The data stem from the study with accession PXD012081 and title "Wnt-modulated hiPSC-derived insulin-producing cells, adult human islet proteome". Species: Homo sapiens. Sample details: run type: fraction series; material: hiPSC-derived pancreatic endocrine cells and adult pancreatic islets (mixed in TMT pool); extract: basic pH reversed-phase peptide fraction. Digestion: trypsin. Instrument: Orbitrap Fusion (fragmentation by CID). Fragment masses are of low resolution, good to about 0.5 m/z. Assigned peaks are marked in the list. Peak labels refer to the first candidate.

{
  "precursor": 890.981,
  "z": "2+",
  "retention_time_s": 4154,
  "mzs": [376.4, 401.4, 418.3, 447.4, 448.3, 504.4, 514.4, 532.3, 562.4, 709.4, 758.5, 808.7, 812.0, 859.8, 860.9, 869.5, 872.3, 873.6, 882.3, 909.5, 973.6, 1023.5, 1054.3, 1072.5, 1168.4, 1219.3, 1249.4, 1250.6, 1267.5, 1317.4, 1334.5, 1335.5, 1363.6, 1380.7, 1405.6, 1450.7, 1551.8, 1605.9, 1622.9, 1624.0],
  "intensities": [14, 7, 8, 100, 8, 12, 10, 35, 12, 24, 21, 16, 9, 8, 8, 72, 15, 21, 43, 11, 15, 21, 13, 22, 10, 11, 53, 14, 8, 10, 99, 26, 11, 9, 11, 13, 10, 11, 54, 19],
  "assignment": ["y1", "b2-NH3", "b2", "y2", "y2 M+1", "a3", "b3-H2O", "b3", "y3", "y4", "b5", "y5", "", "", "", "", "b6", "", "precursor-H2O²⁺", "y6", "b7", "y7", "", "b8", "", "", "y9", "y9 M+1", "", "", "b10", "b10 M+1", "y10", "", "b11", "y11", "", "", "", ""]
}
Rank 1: [TMT6plex]-TSNPENTVFDAK[TMT6plex] (almost certain)
Cleavages seen: 10 of 11
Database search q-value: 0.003
Protein: Endoplasmic reticulum chaperone BiP (HSPA5, P11021)
Location: 85-96
Cleavage: one end was not made by the enzyme
Order taken from the database: P4-E5